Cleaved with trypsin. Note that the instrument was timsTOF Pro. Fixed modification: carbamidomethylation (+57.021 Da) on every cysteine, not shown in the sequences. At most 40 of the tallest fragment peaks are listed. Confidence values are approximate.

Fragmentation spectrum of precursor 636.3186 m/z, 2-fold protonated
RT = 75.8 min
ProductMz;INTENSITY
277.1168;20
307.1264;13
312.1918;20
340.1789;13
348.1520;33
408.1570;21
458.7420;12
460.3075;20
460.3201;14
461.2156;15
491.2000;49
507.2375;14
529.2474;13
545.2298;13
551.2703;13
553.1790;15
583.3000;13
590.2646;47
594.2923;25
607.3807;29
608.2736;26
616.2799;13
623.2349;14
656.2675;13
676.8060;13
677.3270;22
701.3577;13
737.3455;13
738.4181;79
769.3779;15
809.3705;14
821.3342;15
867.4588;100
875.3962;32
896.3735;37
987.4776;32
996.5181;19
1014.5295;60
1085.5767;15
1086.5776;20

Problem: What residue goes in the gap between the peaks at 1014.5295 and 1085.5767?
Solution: The difference is 71.0472, which corresponds to alanine (A), residue mass 71.0371.

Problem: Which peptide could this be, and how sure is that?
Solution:
#1 GEAFEMFTVIK | 0.99

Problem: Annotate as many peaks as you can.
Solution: 348.15 internal EAF, 408.16 internal FEM, 460.31 y4, 607.38 y5, 738.42 y6, 867.46 y7, 996.52 y8-H2O, 1014.53 y8, 1085.58 y9, 1086.58 y9 isotope

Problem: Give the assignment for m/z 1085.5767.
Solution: Assignment for m/z 1085.5767: y9, i.e. the last 9 residues (AFEMFTVIK), charge 1+.

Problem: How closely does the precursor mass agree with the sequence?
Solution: Theoretical m/z 636.3207; mass error -3.2 ppm.

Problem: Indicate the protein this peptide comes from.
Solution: Uncharacterized protein lgals4 isoform X3 (lgals4, A0A9R0BDJ3, Cyprinus carpio), residues 802 to 812.